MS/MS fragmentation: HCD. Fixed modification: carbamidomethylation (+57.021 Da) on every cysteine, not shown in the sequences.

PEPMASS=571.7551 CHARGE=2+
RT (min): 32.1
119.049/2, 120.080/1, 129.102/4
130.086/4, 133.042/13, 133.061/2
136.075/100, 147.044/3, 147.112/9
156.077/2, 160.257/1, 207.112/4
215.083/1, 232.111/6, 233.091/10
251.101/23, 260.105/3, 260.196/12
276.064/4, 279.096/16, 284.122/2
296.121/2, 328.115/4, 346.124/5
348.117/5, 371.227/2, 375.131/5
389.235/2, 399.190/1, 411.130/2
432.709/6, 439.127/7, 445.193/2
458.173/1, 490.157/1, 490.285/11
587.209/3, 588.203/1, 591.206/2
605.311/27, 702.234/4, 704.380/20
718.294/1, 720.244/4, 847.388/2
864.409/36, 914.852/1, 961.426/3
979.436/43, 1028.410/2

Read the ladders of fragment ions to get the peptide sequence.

Precursor m/z 571.7551 at 2+ works out to 1141.496 Da neutral mass.

y series, C-terminal end first, starting from the mass of water plus a proton (19.018):
y1 147.112: +128.094 = K
y2 260.196: +113.084 = L/I
y3 389.235: +129.039 = E
y4 490.285: +101.050 = T
y5 605.311: +115.026 = D
y6 704.380: +99.069 = V
y7 864.409: +160.029 = C(+57.02)
y8 979.436: +115.027 = D
MH+ minus the last y ion: 163.07 = Y

In the b series, reading runs from the N-terminus and begins at a proton (1.007):
b2 279.096: +278.089 = possibly D + Y, or M + M(+15.99) (order not shown)
b3 439.127: +160.031 = C(+57.02)

The spectrum matches YDCVDTEIK, whose calculated mass is 1141.496 Da. These steps cannot tell L from I.

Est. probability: 99%
Matched peaks: 129.102 y1-H2O | 130.086 y1-NH3 | 133.042 imm. C(cam) | 136.075 imm. Y | 147.112 y1 | 232.111 CV-CO internal | 251.101 a2 | 260.105 CV internal | 260.196 y2 | 276.064 DC internal | 279.096 b2 | 328.115 DTE-H2O internal | 346.124 DTE internal | 371.227 y3-H2O | 375.131 DCV internal | 389.235 y3 | 411.130 a3 | 432.709 y7^2 | 439.127 b3 | 445.193 VDTE internal | 490.157 DCVD internal | 490.285 y4 | 605.311 y5 | 704.380 y6 | 847.388 y7-NH3 | 864.409 y7 | 961.426 y8-H2O | 979.436 y8